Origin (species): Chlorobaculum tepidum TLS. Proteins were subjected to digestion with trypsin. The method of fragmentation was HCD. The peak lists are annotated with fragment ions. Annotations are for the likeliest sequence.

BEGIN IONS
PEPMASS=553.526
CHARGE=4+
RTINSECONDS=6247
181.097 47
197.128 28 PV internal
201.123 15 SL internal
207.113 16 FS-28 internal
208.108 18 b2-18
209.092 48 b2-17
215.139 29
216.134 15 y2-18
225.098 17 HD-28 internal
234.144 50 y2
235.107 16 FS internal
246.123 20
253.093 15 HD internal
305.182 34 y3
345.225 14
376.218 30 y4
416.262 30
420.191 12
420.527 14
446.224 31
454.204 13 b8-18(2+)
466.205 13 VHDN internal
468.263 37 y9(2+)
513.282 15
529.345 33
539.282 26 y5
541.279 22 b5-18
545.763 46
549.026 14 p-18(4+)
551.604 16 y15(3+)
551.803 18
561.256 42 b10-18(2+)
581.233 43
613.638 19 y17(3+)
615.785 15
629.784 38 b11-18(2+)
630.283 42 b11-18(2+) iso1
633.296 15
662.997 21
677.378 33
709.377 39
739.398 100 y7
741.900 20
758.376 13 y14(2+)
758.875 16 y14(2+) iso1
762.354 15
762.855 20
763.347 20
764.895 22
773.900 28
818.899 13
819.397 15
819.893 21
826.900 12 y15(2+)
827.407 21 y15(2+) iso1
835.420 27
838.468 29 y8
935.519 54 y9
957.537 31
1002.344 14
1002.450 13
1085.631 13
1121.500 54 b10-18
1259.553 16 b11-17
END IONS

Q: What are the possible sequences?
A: QPFSVHDNVDHPVSLYAASK
Match confidence: 0.99
Could also be: -

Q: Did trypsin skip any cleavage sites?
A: Count: 0.

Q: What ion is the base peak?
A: Assignment for m/z 739.398: y7, i.e. the last 7 residues (SLYAASK), charge 1+.

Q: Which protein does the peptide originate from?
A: NAD-dependent epimerase/dehydratase family protein (CT0230, Q8KFU2), residues 152 to 171.

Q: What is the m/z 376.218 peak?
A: The ion y4 accounts for m/z 376.218: the last 4 residues (AASK), charge 1+.